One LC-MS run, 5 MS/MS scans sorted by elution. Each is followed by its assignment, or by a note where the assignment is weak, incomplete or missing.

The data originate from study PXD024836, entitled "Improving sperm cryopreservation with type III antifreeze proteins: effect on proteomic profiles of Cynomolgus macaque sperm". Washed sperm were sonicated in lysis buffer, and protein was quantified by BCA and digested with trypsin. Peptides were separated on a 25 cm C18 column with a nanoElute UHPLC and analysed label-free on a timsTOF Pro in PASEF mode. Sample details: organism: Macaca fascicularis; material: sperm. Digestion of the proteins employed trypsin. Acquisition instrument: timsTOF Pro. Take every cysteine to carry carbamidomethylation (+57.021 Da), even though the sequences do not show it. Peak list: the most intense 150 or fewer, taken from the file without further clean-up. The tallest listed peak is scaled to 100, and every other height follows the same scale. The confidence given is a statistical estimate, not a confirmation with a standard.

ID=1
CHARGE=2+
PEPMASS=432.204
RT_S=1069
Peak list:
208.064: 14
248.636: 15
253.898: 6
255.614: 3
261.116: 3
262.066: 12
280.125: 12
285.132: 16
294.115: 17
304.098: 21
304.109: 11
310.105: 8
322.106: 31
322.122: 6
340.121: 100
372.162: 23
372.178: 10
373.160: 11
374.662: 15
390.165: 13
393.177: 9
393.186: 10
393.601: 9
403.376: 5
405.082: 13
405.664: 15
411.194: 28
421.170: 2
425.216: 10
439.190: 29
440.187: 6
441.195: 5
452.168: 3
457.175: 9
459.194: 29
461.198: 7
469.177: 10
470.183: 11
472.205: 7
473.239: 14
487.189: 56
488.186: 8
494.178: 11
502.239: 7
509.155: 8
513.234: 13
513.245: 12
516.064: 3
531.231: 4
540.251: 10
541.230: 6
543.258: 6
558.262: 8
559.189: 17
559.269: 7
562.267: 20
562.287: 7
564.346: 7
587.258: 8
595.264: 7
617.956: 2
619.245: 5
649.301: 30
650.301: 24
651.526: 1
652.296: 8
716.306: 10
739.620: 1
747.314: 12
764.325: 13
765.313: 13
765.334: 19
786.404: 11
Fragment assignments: 425.216 -> y3+ +FMK | 562.287 -> y4+ +H | 649.301 -> y5+ +S | 764.325 -> y6+ +D | 439.190 -> b4+ | 747.314 -> y6-NH3+ | 421.170 -> b4-H2O+ | 411.194 -> a4+ | 650.301 -> y5+ isotope
Peptide call: VDSHFMK (0.60)

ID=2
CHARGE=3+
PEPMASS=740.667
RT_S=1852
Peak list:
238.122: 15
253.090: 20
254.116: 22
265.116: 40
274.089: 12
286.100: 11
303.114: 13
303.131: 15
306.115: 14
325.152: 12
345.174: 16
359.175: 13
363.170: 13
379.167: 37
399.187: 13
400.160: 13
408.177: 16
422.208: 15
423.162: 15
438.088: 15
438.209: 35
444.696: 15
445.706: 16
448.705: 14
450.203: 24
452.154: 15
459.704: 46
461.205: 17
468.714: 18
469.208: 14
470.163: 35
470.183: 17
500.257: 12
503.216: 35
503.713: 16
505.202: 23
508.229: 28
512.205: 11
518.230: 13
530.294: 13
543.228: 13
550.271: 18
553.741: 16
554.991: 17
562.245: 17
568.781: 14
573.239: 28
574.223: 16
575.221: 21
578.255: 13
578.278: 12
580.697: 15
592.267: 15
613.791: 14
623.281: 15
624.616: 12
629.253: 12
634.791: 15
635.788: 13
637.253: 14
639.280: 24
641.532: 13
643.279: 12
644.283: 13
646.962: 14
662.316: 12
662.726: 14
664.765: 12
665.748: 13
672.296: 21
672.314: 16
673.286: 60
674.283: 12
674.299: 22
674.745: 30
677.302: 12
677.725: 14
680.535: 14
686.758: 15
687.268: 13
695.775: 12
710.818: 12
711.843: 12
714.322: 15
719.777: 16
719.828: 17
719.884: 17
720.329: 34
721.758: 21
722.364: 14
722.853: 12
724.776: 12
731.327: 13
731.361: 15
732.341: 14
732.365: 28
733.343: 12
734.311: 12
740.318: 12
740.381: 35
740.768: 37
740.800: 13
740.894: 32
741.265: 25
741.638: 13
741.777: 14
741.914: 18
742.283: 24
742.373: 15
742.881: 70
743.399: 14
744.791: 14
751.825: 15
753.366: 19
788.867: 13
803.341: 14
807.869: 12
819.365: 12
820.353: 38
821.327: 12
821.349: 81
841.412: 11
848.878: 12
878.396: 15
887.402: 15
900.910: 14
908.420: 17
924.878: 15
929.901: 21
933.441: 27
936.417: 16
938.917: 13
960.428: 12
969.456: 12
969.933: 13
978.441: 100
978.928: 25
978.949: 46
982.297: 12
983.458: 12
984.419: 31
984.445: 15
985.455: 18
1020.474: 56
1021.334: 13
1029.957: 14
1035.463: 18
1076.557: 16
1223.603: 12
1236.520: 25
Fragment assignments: 574.223 -> y5+ | 673.286 -> y6+ +V | 820.353 -> y7+ +F | 933.441 -> y8+ +L | 1020.474 -> y9+ +S | 929.901 -> y19++ | 978.441 -> y20++ +P | 265.116 -> b2+ +YT | 643.279 -> b6+ | 714.322 -> b7+ +A | 984.445 -> b11+ | 644.283 -> b14++ +SES | 470.163 -> y4-NH3+ | 803.341 -> y7-NH3+ | 848.878 -> y17-H2O++ | 969.933 -> y20-NH3++ | 978.949 -> y20++ isotope | 985.455 -> b11+ isotope
Peptide call: YTPSGHAGAAASESLFVSN[Ammonia-loss]HAY (0.35)

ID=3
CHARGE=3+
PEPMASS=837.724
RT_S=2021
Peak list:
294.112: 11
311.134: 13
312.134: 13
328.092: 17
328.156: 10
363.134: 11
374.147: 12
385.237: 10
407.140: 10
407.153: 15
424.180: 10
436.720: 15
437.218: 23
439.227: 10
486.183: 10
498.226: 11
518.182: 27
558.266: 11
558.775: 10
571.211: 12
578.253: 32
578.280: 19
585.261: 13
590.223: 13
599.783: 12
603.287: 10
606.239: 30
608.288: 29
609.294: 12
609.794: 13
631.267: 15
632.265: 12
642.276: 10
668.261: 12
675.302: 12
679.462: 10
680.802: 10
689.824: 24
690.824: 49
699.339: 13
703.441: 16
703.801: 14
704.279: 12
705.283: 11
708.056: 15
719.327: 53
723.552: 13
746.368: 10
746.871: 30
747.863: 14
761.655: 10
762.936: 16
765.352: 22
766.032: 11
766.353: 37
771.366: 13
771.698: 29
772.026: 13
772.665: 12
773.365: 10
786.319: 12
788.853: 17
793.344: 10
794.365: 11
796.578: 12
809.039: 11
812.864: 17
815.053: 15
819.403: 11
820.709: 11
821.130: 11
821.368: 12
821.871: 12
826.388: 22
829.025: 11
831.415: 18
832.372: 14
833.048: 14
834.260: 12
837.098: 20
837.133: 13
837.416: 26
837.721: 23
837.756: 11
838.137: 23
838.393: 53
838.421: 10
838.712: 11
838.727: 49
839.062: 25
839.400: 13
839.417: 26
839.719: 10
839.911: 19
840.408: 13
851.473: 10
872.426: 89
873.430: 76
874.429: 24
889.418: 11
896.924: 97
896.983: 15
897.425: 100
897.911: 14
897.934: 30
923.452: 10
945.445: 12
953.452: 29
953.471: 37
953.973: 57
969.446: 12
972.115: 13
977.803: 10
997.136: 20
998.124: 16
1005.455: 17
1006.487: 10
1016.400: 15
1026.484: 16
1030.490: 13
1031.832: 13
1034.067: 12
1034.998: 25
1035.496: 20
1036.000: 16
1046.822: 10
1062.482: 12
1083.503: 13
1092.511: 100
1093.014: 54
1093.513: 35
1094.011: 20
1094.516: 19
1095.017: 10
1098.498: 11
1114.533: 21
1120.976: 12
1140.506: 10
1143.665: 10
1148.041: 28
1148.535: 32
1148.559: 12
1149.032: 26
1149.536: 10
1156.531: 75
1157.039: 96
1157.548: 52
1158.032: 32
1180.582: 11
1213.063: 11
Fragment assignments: 603.287 -> y4+ | 872.426 -> y7+ +PTA | 436.720 -> y7++ | 1114.533 -> y9+ +NQ | 608.288 -> y10++ +T | 689.824 -> y11++ +Y | 746.368 -> y12++ +I | 839.417 -> y14++ +SV | 896.924 -> y15++ +N[Deamidated] | 953.471 -> y16++ +L | 1034.998 -> y17++ +Y | 1092.511 -> y18++ +D | 1156.531 -> y19++ +Q | 771.366 -> y19+++ | 328.156 -> b3+ +AQQ | 606.239 -> b5+ +DY | 719.327 -> b6+ +L | 599.783 -> y10-NH3++ | 1026.484 -> y17-NH3++ | 1083.503 -> y18-H2O++ | 1148.041 -> y19-NH3++ | 311.134 -> b3-NH3+ | 578.253 -> a5+ | 407.153 -> internal-QDY | 771.698 -> y19+++ isotope | 772.026 -> y19+++ 2nd isotope | 839.911 -> y14++ isotope | 840.408 -> y14++ 2nd isotope | 873.430 -> y7+ isotope | 874.429 -> y7+ 2nd isotope | 897.425 -> y15++ isotope | 897.934 -> y15++ 2nd isotope | 953.973 -> y16++ isotope | 1035.496 -> y17++ isotope | 1036.000 -> y17++ 2nd isotope | 1093.014 -> y18++ isotope | 1093.513 -> y18++ 2nd isotope | 1094.011 -> y18++ 3rd isotope | 1148.535 -> y19-NH3++ isotope | 1149.032 -> y19-NH3++ 2nd isotope | 1149.536 -> y19-NH3++ 3rd isotope | 1157.039 -> y19++ isotope | 1157.548 -> y19++ 2nd isotope
Peptide call: AQQDYLN[Deamidated]SVIYTNQPTAQYHR (0.98)

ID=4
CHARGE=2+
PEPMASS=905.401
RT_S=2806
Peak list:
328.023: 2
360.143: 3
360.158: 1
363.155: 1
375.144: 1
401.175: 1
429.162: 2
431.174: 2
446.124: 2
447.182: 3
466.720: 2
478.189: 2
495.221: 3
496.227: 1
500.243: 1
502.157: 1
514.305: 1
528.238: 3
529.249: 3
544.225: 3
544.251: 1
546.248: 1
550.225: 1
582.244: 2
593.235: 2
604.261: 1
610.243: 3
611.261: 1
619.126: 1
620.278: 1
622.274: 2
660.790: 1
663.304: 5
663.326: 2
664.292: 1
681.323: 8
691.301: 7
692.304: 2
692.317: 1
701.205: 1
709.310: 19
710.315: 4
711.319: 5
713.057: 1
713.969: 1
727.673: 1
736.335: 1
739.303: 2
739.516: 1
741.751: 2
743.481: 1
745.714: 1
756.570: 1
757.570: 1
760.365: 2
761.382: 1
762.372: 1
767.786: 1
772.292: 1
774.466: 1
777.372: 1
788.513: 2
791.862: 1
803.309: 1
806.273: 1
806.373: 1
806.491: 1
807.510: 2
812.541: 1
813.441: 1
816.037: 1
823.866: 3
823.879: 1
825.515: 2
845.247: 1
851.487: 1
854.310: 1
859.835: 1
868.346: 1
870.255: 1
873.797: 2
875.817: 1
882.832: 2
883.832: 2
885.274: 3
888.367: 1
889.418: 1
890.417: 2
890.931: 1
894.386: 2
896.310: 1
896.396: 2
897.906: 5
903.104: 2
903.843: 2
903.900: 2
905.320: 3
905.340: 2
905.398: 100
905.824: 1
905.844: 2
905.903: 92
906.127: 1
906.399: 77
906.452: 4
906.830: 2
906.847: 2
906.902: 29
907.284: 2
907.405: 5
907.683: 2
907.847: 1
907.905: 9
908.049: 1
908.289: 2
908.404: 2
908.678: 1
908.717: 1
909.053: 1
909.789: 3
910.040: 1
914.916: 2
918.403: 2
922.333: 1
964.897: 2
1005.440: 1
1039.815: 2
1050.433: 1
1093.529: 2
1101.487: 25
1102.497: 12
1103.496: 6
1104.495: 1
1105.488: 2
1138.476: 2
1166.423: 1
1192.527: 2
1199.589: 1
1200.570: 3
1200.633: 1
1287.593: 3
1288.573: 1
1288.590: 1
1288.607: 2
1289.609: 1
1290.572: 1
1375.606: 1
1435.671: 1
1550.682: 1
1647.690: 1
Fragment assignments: 760.365 -> y7+ | 889.418 -> y8+ +E | 1101.487 -> y10+ +PD | 1200.570 -> y11+ +V | 1287.593 -> y12+ +S | 823.879 -> y15++ +PDF | 610.243 -> b5+ | 709.310 -> b6+ +V | 806.373 -> b7+ +P | 1050.433 -> b9+ +DE | 691.301 -> b6-H2O+ | 681.323 -> a6+ | 896.396 -> parent-H2O++ | 905.398 -> parent++ | 447.182 -> internal-PDFS | 546.248 -> internal-PDFSV | 692.304 -> b6-H2O+ isotope | 710.315 -> b6+ isotope | 905.903 -> parent++ isotope | 906.399 -> parent++ 2nd isotope | 1102.497 -> y10+ isotope | 1103.496 -> y10+ 2nd isotope | 1104.495 -> y10+ 3rd isotope | 1288.590 -> y12+ isotope | 1288.607 -> y12+ isotope | 1289.609 -> y12+ 2nd isotope
Peptide call: YPDFSVPDESCPALGR (0.75)

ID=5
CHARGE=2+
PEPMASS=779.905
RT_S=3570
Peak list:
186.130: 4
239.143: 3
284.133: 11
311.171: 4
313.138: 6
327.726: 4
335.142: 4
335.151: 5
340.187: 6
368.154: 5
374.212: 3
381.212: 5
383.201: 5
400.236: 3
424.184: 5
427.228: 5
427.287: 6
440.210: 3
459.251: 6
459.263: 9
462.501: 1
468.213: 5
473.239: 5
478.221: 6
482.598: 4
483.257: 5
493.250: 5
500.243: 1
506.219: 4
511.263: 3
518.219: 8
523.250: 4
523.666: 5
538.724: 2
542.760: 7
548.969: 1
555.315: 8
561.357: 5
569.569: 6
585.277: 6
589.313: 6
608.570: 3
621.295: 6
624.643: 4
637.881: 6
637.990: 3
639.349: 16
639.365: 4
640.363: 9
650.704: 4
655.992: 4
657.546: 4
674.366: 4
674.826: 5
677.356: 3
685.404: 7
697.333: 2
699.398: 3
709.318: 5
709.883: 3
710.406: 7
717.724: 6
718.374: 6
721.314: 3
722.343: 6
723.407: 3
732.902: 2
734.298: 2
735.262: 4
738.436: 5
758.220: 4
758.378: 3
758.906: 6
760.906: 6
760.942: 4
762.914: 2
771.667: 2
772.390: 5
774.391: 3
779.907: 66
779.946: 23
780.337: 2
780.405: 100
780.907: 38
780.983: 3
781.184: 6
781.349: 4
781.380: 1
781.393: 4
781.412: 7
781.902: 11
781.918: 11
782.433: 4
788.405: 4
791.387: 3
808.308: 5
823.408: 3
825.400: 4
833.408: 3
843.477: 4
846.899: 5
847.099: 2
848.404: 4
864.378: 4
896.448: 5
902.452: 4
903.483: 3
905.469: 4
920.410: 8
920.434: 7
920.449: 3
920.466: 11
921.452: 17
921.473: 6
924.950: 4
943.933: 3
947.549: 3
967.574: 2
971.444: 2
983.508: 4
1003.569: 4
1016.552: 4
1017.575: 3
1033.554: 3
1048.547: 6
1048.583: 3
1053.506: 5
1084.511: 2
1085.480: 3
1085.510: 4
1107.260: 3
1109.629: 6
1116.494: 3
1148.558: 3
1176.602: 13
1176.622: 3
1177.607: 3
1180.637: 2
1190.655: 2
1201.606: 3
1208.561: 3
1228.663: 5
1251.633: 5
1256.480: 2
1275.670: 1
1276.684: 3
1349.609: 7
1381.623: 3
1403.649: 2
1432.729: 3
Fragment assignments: 335.151 -> y2+ +CR | 823.408 -> y6+ | 920.466 -> y7+ +P | 1048.547 -> y8+ +K | 1176.622 -> y9+ +Q | 1275.670 -> y10+ +V | 284.133 -> b2+ +PW | 383.201 -> b3+ +V | 511.263 -> b4+ +Q | 639.365 -> b5+ +K | 1109.629 -> b9+ | 902.452 -> y7-H2O+ | 493.250 -> b4-H2O+ | 779.907 -> parent++ | 780.405 -> parent++ isotope | 780.907 -> parent++ 2nd isotope | 921.473 -> y7+ isotope
Peptide call: PWVQKPIIFDCR (0.55)